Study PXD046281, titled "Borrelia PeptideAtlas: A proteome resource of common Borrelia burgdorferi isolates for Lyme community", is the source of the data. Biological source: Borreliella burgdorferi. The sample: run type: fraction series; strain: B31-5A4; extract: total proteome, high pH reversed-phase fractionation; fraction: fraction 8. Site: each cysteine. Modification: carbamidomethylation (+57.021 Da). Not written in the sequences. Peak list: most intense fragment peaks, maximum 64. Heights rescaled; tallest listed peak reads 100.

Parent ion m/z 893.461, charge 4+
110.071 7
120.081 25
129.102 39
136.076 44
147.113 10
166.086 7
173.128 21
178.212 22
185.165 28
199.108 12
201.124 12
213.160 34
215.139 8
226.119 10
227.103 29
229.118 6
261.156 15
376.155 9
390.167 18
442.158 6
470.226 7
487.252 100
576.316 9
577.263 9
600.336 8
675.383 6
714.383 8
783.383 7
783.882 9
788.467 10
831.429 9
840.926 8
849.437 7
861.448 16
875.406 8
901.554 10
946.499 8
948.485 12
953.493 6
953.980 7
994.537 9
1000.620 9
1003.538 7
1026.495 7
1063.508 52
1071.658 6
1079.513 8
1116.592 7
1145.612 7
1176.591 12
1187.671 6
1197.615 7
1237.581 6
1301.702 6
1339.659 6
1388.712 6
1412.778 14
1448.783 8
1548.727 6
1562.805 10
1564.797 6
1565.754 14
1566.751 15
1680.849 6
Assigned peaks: 487.252 (y4), 1063.508 (y9), 136.076 (immonium Y), 129.102 (y1-H2O), 213.160 (b2), 227.103 (int. PE), 185.165 (a2), 120.081 (immonium F), 173.128 (int. SI-CO), 390.167 (int. PEY), 861.448 (y7), 1566.751 (y13 isotope), 261.156 (y2), 1565.754 (y13), 948.485 (y8), 201.124 (int. SI), 199.108 (int. PE-CO), 1176.591 (y10), 147.113 (y1), 788.467 (b7), 901.554 (b8), 1000.620 (b9), 994.537 (b18-NH3++), 576.316 (int. PLDHI), 783.882 (y13++ isotope), 600.336 (y5), 1448.783 (b13), 946.499 (b17++), 714.383 (y6), 470.226 (y4-NH3), 783.383 (y13++), 110.071 (immonium H), 1197.615 (b21++), 229.118 (int. LD), 1071.658 (b10), 1339.659 (y11), 1301.702 (b12), 675.383 (int. PLDHIV), 1548.727 (y13-NH3)
Peptide matches:
1. VILPLDHIVADDFNKNSIPEYIDSFNIPENK with an M+1 precursor (85%)
Modified residues: none
Bonds covered: 19 of 30